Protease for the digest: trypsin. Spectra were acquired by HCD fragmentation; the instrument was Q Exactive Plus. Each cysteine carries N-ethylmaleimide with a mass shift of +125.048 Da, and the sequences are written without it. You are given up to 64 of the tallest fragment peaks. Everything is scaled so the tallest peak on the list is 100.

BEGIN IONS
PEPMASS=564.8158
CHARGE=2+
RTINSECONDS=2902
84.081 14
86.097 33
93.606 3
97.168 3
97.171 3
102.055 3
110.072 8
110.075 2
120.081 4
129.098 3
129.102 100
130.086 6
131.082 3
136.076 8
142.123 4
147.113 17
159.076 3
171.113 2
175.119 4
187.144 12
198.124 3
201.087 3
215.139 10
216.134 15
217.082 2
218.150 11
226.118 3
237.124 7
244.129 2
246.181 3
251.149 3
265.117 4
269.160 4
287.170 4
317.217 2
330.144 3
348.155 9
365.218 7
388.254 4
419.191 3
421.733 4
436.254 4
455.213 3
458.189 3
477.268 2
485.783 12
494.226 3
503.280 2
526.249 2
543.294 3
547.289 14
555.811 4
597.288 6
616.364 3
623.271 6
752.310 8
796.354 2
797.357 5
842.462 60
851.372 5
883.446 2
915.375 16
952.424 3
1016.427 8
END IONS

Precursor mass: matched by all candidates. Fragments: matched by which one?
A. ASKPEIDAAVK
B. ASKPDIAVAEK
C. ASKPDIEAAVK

Result: A, ASKPEIDAAVK.

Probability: 0.99
Peak labels:
immonium K-NH3 84.081
immonium L/I 86.097
immonium E 102.055
y(1)-H2O+ 129.102
y(1)-NH3+ 130.086
a(2)+ 131.082
y(1)+ 147.113
b(2)+ 159.076
y(2)+ 246.181
b(3)-H2O+ 269.160
b(3)+ 287.170
y(3)+ 317.217
y(4)+ 388.254
y(8)++ 421.733
PEID internal 455.213
y(9)-NH3++ 477.268
y(9)++ 485.783
y(5)+ 503.280
PEIDA internal 526.249
precursor-H2O++ 555.811
PEIDAA internal 597.288
y(6)+ 616.364
y(8)+ 842.462
b(9)+ 883.446